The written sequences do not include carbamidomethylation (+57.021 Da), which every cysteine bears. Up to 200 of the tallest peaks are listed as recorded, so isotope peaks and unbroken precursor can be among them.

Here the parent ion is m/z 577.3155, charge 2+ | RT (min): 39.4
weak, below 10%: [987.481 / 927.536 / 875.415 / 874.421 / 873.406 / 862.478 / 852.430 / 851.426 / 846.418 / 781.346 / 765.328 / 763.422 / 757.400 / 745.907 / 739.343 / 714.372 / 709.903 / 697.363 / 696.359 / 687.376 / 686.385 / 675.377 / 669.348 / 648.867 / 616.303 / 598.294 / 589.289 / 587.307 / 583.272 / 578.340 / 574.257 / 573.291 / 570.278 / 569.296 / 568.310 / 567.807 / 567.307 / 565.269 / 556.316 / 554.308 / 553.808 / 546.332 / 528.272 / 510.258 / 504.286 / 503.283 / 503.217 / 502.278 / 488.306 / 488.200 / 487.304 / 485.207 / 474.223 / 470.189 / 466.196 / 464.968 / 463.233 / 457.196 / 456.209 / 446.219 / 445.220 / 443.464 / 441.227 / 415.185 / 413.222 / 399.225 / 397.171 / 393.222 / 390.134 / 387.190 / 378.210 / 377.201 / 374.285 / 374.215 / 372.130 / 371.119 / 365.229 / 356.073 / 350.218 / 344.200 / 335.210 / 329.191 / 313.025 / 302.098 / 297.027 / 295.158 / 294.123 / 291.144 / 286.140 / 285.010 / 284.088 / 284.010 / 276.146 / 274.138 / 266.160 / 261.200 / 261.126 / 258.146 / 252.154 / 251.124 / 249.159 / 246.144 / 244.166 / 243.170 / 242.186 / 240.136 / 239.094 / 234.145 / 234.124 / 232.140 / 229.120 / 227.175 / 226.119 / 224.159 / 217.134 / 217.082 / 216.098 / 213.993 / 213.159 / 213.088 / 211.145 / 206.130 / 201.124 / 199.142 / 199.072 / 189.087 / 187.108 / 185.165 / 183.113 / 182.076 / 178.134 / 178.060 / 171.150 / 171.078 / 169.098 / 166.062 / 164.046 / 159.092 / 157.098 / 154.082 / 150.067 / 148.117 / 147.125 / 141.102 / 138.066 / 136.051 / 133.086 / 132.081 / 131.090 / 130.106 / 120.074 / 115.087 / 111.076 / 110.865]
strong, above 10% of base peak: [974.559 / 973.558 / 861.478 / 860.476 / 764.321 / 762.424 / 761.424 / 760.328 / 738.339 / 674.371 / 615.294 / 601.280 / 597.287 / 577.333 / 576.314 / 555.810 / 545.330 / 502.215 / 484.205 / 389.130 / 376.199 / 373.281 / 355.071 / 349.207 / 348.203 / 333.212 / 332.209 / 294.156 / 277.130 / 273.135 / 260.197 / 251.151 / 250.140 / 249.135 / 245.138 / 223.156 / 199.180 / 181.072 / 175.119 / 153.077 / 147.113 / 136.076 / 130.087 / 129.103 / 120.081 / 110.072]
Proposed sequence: [Carbamyl]-HLVSEGDLLK
Probability correct: 0.99
PTMs: carbamylation on the N-terminus | Formula: C50H84N14O17 | Monoisotopic mass: 1152.6139 Da | Cleavages seen: 9 of 9 | From protein: Serine/threonine-protein kinase 40 (STK40, Q8N2I9) | Organism: Homo sapiens | Neutral mass: 1152.616 Da
Interpreted peaks: [(110.072, "imm H"), (181.072, "b1"), (294.156, "b2"), (153.077, "a1"), (860.476, "y8"), (129.103, "y1-H2O"), (147.113, "y1"), (130.087, "y1-NH3"), (373.281, "y3"), (861.478, "y8 iso1"), (545.330, "y5"), (260.197, "y2"), (973.558, "y9"), (389.130, "int SEGD"), (974.559, "y9 iso1"), (674.371, "y6"), (546.332, "y5 iso1"), (286.140, "int GDL"), (374.285, "y3 iso1"), (488.306, "y4"), (295.158, "b2 iso1"), (242.186, "y2-H2O"), (393.222, "b3"), (182.076, "b1 iso1"), (266.160, "a2"), (862.478, "y8 iso2"), (390.134, "int SEGD iso1"), (284.088, "int EGD-H2O"), (302.098, "int EGD"), (675.377, "y6 iso1"), (399.225, "int GDLL"), (111.076, "imm H iso1"), (781.346, "b7"), (243.170, "y2-NH3"), (415.185, "int EGDL"), (131.090, "y1-NH3 iso1"), (365.229, "a3"), (148.117, "y1 iso1"), (276.146, "b2-H2O"), (130.106, "y1-H2O iso1"), (154.082, "a1 iso1"), (261.200, "y2 iso1")]

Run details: Biological source: Homo sapiens. Digest: trypsin. Ion dissociation was performed by HCD.